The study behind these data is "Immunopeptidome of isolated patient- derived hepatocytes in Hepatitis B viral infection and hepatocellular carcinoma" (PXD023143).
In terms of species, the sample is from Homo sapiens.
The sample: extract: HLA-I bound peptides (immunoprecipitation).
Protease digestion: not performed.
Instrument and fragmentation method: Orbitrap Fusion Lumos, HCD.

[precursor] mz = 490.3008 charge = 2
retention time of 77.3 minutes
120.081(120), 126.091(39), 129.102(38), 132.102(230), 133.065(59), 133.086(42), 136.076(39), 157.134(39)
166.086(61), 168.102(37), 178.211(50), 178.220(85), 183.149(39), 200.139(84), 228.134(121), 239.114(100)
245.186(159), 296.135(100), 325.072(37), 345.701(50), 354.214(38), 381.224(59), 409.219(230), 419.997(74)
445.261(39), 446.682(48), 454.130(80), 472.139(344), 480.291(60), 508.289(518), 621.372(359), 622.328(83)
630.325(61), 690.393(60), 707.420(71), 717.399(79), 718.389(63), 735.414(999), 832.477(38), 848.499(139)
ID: THGLVINII
Conf.: 99%
Next best: n/a
Modifications: none
Formula: C45H78N12O12
Calculated monoisotopic mass: 978.5862 Da
Error: +0.8 ppm
Share of listed intensity explained: 68%
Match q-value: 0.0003
Protein's organism: Homo sapiens
Precursor neutral mass: 978.587 Da
Assigned peaks: 132.102 (y1), 245.186 (y2), 239.114 (b2), 296.135 (b3), 409.219 (b4), 508.289 (b5), 621.372 (b6), 735.414 (b7), 848.499 (b8), 717.399 (b7-H2O), 718.389 (b7-NH3), 381.224 (a4), 480.291 (a5), 707.420 (a7), 200.139 (internal IN-CO), 228.134 (internal IN)